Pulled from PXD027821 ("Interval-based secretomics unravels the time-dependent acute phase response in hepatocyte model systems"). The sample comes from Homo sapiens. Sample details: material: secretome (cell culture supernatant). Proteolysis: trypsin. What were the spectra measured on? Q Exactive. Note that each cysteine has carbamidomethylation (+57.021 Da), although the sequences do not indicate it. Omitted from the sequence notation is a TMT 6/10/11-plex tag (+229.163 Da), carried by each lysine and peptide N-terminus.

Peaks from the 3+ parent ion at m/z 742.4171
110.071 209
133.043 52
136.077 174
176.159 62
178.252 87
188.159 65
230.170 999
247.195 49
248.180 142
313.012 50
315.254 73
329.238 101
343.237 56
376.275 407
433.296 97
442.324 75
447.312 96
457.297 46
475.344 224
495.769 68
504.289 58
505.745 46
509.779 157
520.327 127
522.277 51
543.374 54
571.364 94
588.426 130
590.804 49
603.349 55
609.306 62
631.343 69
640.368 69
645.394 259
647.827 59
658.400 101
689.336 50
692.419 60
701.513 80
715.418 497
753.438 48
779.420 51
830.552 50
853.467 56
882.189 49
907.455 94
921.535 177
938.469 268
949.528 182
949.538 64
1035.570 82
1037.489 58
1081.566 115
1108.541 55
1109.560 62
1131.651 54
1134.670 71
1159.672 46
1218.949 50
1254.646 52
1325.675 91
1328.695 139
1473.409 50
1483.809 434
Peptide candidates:
- VIESGPHCANTEIIVK: 99%
Modifications: only the fixed ones; Error: +0.2 ppm; Explained intensity: 50%; Bonds covered: 14 of 15; Protein's organism: Homo sapiens; Measured neutral mass: 2224.229 Da; Residues the ladder does not order: P6-H7
Peak labels: 376.275: y(1), 475.344: y(2), 588.426: y(3), 701.513: y(4), 830.552: y(5), 329.238: b(1), 442.324: b(2), 571.364: b(3), 658.400: b(4), 715.418: b(5), 949.528: b(7), 1109.560: b(8), 590.804: b(9)^2, 647.827: b(10)^2, 457.297: y(6)-H2O^2, 689.336: b(11)-H2O^2, 543.374: a(3), 921.535: a(7), 1081.566: a(8), 110.071: immonium H, 133.043: immonium C(cam), 230.170: intact tag